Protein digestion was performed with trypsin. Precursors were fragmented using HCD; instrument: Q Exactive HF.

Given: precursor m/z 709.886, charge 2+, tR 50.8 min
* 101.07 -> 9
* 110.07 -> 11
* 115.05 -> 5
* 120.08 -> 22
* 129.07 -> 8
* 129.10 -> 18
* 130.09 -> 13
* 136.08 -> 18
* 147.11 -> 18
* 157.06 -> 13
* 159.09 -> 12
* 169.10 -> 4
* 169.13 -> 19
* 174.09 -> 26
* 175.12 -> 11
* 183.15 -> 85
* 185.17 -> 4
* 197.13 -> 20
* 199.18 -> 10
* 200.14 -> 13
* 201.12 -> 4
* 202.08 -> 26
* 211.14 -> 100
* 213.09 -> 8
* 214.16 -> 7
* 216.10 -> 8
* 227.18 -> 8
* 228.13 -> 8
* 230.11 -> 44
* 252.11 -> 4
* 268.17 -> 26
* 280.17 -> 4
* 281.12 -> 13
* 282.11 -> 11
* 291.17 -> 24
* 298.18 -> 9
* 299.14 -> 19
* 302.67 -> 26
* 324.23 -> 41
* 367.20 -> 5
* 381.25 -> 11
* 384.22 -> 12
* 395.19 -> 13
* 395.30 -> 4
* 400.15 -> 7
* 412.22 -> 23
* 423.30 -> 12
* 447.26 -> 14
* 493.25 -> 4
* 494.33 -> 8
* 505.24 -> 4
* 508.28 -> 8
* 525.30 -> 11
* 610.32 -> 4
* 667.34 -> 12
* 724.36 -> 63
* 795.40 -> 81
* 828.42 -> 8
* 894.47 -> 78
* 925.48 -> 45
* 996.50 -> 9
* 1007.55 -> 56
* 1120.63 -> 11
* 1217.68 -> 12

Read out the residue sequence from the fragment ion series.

Precursor: m/z 709.886; charge: 2+; neutral mass: 1417.757 Da.

In the y series, reading runs from the C-terminus and begins at water plus a proton (19.018):
y1 147.11: +128.09 = K
y3 291.17: +144.06 = a gap that fits G + S (order open)
y 447.26: +156.09 = a gap that fits R, or G + V (order open)
y 610.32: +163.06 = Y
y 667.34: +57.02 = G
y 724.36: +57.02 = G
y 795.40: +71.04 = A
y 894.47: +99.07 = V
y 1007.55: +113.08 = L/I
y 1120.63: +113.08 = L/I
y 1217.68: +97.05 = P
Delta mass, final y ion to intact peptide (MH+): 201.08 = a gap that fits N + S (order open)

b series, N-terminal end first, starting from the mass of a proton (1.007):
b2 202.08: +201.07 = a gap that fits N + S (order open)
b3 299.14: +97.06 = P
b4 412.22: +113.08 = L/I
b5 525.30: +113.08 = L/I

So far the sequence reads [201.07 Da]PLLVAGGY[156.09 Da][144.06 Da]K, with masses in place of the unread parts. L = Leu or Ile.

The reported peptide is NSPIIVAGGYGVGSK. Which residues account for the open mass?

The gap of 201.07 is NS, calculated 201.075.
The gap of 156.09 is GV, calculated 156.090.
The gap of 144.06 is GS, calculated 144.053.
Peptide mass: 1417.757 Da (calculated).

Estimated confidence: 0.99
Assignments:
- y1, 147.11
- y3, 291.17
- y5, 447.26
- y6, 610.32
- y7, 667.34
- y8, 724.36
- y9, 795.40
- y10, 894.47
- y11, 1007.55
- y12, 1120.63
- y13, 1217.68
- b2, 202.08
- b3, 299.14
- b4, 412.22
- b5, 525.30
- y1-H2O, 129.10
- y1-NH3, 130.09
- b3-H2O, 281.12
- b3-NH3, 282.11
- b4-NH3, 395.19
- b5-NH3, 508.28
- a2, 174.09
- a4, 384.22
- internal AG-CO, 101.07
- internal GG, 115.05
- internal AG, 129.07
- internal PI-CO, 183.15
- internal II-CO, 199.18
- internal PI, 211.14
- internal II, 227.18
- internal VAG, 228.13
- internal SPI-H2O, 280.17
- internal SPI, 298.18
- internal PII, 324.23
- internal PIIV, 423.30
- internal PIIVA, 494.33
- imm Y, 136.08